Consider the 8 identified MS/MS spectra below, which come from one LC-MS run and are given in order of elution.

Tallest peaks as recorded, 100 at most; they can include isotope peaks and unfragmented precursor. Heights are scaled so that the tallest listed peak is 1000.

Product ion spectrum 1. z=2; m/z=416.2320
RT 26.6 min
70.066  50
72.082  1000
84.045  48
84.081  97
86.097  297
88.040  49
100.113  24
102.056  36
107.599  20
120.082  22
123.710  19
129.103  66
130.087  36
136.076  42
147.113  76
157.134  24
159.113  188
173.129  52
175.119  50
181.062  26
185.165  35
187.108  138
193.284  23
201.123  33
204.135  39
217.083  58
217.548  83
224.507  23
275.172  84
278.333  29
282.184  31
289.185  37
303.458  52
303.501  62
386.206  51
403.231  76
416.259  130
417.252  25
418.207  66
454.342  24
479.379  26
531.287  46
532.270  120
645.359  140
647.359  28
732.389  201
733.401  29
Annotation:
mz,ion
72.082,immonium V
84.045,immonium E-H2O
84.081,immonium K-NH3
86.097,immonium L/I
102.056,immonium E
129.103,y1-H2O
130.087,y1-NH3
147.113,y1
159.113,a2
173.129,SL-CO internal
187.108,b2
201.123,SL internal
204.135,y2
275.172,y3
282.184,b3-H2O
386.206,y4-NH3
403.231,y4
532.270,y5
645.359,y6
732.389,y7
Sequence: VSLEQAGK [firm, 99%]

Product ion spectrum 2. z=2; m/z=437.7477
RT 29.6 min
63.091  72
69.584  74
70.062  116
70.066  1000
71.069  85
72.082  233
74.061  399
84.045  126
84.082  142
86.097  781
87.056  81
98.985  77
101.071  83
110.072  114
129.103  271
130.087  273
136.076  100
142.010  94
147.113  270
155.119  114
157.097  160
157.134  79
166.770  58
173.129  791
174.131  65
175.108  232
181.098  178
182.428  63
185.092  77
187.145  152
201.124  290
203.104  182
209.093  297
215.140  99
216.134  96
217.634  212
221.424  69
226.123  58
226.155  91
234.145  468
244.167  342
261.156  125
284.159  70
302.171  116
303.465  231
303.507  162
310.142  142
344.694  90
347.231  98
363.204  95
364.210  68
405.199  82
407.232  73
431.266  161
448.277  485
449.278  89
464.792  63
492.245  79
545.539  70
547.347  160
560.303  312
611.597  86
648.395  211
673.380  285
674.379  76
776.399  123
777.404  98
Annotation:
mz,ion
70.066,immonium P
71.069,immonium P 13C
72.082,immonium V
74.061,immonium T
84.045,immonium E-H2O
84.082,immonium K-NH3
86.097,immonium L/I
129.103,y1-H2O
130.087,y1-NH3
147.113,y1
209.093,b2-H2O
216.134,y2-H2O
234.145,y2
284.159,TVT-H2O internal
302.171,TVT internal
310.142,b3-H2O
347.231,y3
448.277,y4
449.278,y4 13C
547.347,y5
648.395,y6
Sequence: EPTVTISK [firm, 99%]

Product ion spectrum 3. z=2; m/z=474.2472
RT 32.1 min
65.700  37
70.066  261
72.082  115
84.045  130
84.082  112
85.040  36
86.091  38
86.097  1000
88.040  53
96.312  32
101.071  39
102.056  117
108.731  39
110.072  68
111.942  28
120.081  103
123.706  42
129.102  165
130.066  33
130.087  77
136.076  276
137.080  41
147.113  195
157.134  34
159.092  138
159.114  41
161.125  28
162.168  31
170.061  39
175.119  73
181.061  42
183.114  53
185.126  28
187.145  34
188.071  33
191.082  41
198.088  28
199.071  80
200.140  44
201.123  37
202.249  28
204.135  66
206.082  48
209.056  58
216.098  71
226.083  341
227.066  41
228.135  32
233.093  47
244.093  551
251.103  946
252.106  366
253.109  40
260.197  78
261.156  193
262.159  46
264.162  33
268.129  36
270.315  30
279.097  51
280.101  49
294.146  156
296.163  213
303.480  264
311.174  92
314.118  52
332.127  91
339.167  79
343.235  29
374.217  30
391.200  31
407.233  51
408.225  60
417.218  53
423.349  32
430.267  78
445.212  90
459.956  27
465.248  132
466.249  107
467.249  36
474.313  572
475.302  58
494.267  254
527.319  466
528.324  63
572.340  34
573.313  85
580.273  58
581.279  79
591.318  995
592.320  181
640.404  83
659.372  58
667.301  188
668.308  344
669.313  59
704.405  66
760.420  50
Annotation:
mz,ion
70.066,immonium P
84.045,immonium E-H2O
84.082,immonium K-NH3
86.097,immonium L/I
102.056,a1
129.102,y1-H2O
130.087,y1-NH3
147.113,y1
200.140,NL-CO internal
216.098,a2
226.083,b2-H2O
227.066,b2-NH3
228.135,NL internal
244.093,b2
260.197,y2
264.162,y5-CH4SO^2
296.163,y5^2
314.118,PSM(+15.99)-H2O internal
332.127,PSM(+15.99) internal
339.167,b3-H2O
343.235,y3-CH4SO
407.233,y3
430.267,y4-CH4SO
445.212,LPSM(+15.99) internal
494.267,y4
527.319,y5-CH4SO
528.324,y5-CH4SO 13C
573.313,y5-H2O
591.318,y5
592.320,y5 13C
640.404,y6-CH4SO
704.405,y6
Sequence: ENLPSM(+15.99)LK [firm, 99%]
Apparently also in the isolation window: DYSDGFGGK, 2+, precursor 473.20. Ions: y2 204.135, y3 261.156, b2 279.097, y4 408.225, y5 465.248, y6 580.273, y7 667.301

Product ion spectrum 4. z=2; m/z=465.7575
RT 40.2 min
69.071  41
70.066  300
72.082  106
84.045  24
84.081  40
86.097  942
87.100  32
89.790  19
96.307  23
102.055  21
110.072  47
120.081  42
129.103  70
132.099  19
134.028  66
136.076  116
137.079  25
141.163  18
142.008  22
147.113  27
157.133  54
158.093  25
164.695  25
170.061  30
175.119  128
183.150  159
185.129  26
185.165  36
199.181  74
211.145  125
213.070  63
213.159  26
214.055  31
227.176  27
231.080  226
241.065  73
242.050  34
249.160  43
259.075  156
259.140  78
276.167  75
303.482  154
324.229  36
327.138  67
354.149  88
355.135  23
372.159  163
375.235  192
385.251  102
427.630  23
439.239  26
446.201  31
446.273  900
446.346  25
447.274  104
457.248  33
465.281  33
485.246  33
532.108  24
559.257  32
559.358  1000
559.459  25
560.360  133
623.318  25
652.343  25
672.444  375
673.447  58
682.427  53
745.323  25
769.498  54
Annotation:
mz,ion
70.066,immonium P
72.082,immonium V
86.097,immonium L/I
87.100,immonium L/I 13C
134.028,a1
157.133,IA-CO internal
158.093,y1-NH3
175.119,y1
183.150,PI-CO internal
185.129,IA internal
199.181,II-CO internal
211.145,PI internal
227.176,II internal
231.080,a2
241.065,b2-H2O
259.075,b2
259.140,y2-NH3
276.167,y2
324.229,PII internal
354.149,b3-H2O
372.159,b3
375.235,y3
385.251,y7^2
446.273,y4
447.274,y4 13C
457.248,prec-NH3^2
485.246,b4
559.358,y5
560.360,y5 13C
672.444,y6
673.447,y6 13C
769.498,y7
Sequence: C[+58.0055]PIIAVTR [good, 90%]

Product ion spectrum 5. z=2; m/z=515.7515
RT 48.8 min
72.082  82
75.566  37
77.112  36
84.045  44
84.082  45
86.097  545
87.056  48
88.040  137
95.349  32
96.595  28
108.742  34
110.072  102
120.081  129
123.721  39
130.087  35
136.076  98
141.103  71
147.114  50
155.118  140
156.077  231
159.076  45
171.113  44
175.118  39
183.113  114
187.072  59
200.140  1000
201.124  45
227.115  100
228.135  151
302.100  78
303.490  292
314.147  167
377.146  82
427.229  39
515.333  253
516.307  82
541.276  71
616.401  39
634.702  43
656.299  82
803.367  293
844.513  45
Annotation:
mz,ion
86.097,immonium L/I
87.056,a1
88.040,immonium D
110.072,immonium H
120.081,immonium F
156.077,y1
159.076,SA internal
183.113,LS-H2O internal
200.140,a2
201.124,LS internal
227.115,y2
228.135,b2
314.147,y3
377.146,FDN internal
427.229,y4
541.276,y5
656.299,y6
803.367,y7
Sequence: NIFDNLSAH [firm, 99%]

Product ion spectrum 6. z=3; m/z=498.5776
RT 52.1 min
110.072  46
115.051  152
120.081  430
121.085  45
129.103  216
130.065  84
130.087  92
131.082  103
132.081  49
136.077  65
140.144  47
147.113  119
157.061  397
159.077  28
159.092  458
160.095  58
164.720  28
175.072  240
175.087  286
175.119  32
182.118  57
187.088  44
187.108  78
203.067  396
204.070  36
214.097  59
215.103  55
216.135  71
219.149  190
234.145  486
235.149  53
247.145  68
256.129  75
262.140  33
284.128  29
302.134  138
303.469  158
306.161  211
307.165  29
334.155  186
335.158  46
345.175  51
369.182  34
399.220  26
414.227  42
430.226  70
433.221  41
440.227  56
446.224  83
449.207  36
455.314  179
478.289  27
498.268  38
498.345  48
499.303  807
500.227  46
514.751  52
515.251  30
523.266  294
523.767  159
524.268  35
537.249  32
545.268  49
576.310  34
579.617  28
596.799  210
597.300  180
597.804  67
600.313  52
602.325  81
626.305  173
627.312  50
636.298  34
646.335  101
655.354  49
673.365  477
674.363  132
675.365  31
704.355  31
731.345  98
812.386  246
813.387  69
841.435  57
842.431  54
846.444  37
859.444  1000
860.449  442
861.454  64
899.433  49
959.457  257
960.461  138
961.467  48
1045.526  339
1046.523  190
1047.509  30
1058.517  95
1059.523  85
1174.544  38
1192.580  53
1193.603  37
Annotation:
mz,ion
120.081,immonium F
121.085,immonium F 13C
129.103,y1-H2O
130.087,y1-NH3
147.113,y1
159.092,immonium W
160.095,immonium W 13C
175.072,a2
175.087,y3^2
187.108,DV-CO internal
203.067,b2
204.070,b2 13C
215.103,DV internal
216.135,y2-H2O
219.149,VF-CO internal
234.145,y2
235.149,y2 13C
247.145,VF internal
284.128,b3-H2O
302.134,b3
306.161,FW-CO internal
307.165,FW-CO internal 13C
334.155,FW internal
335.158,FW internal 13C
414.227,WAR internal
430.226,y7^2
433.221,VFW internal
440.227,ARPD internal
446.224,y4
449.207,b4
514.751,y8-NH3^2
515.251,y8-NH3^2 13C
523.266,y8^2
523.767,y8^2 13C
524.268,y8^2 13C2
596.799,y9^2
597.300,y9^2 13C
597.804,y9^2 13C2
602.325,y5
646.335,y10^2
655.354,y6-H2O
673.365,y6
674.363,y6 13C
675.365,y6 13C2
841.435,y7-H2O
842.431,y7-H2O 13C
859.444,y7
860.449,y7 13C
861.454,y7 13C2
1045.526,y8
1046.523,y8 13C
1192.580,y9
Sequence: SDVFWWARPDSK [firm, 99%]

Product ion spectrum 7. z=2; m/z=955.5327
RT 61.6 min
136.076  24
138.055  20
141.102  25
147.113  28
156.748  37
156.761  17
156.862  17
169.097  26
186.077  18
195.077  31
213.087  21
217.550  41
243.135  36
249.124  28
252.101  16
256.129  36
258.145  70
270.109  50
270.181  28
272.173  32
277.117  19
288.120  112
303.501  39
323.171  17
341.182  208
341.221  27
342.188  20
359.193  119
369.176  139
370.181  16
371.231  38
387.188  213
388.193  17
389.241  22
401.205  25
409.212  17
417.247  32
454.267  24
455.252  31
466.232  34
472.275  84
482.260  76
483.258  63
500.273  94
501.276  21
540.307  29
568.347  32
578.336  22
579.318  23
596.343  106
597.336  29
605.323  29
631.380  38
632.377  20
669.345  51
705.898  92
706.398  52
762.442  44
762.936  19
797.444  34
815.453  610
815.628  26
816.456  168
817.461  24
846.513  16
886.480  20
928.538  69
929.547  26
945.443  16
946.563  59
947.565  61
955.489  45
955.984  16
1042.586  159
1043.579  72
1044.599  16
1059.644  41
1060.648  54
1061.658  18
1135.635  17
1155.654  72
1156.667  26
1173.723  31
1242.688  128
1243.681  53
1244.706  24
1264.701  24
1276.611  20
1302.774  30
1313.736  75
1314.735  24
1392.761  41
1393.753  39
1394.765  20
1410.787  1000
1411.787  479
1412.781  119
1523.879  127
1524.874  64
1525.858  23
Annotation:
mz,ion
141.102,PA-CO internal
147.113,y1
169.097,PA internal
213.087,b2-H2O
243.135,EL internal
256.129,PAS internal
258.145,y2-H2O
270.109,b3-H2O
270.181,GVL internal
288.120,b3
341.221,INI internal
359.193,a4
369.176,b4-H2O
370.181,b4-H2O 13C
371.231,y3-H2O
387.188,b4
388.193,b4 13C
389.241,y3
472.275,a5
482.260,b5-H2O
483.258,PASIN internal
500.273,b5
501.276,b5 13C
540.307,PLSEL internal
578.336,y10^2
579.318,b6-H2O
596.343,PASINI internal
669.345,PLSELE internal
705.898,y13^2
706.398,y13^2 13C
762.442,y14^2
797.444,y7-H2O
815.453,y7
816.456,y7 13C
817.461,y7 13C2
928.538,y8
929.547,y8 13C
1042.586,y9
1242.688,y11
1243.681,y11 13C
1313.736,y12
1314.735,y12 13C
1410.787,y13
1411.787,y13 13C
1412.781,y13 13C2
1523.879,y14
1524.874,y14 13C
Sequence: ETGVLPASINIPLSELEK [firm, 99%]
Apparently also in the isolation window: EFTDNELITTLTIGNVK, 2+, precursor 954.50. Ions: b2 277.117, y4 417.247, y6 631.380, y9 946.563, y10 1059.644

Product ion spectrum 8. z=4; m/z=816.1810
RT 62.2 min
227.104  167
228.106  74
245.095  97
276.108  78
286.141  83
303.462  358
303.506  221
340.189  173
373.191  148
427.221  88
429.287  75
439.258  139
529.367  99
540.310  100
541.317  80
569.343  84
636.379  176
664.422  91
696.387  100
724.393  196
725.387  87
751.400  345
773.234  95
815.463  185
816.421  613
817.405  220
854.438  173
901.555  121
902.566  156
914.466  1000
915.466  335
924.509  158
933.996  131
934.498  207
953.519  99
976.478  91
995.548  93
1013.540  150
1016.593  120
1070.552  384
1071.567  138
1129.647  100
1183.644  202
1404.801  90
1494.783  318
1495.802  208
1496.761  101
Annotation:
mz,ion
227.104,PE internal
245.095,PM(+15.99) internal
286.141,GLD internal
340.189,PEL internal
373.191,PM(+15.99)K internal
427.221,b4
439.258,PELV internal
540.310,b5
636.379,y5
696.387,b7
751.400,y6
914.466,y7
915.466,y7 13C
924.509,b9
933.996,y16^2
934.498,y16^2 13C
1013.540,y8
1070.552,y9
1183.644,y10
1494.783,y13
Sequence: LSPELVGLDLATGEPM(+15.99)KPVDLGVYDNYIVK [good, 90%]

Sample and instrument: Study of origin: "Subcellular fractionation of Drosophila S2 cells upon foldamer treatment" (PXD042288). The sample material stems from Drosophila melanogaster. The study examines how synthetic foldamers that mimic double-stranded DNA affect the chromatin-bound proteome, with a focus on interference with the origin recognition complex. Drosophila cells were grown with 10 µM foldamer or without foldamer for 48 h, then separated into subcellular fractions for proteomic comparison. Conditions of this sample: material: cultured cells; medium: Schneider's Drosophila medium; time: 48 h. Proteolysis: trypsin. The peptide ions were fragmented by HCD; the mass spectrometer was Q Exactive HF.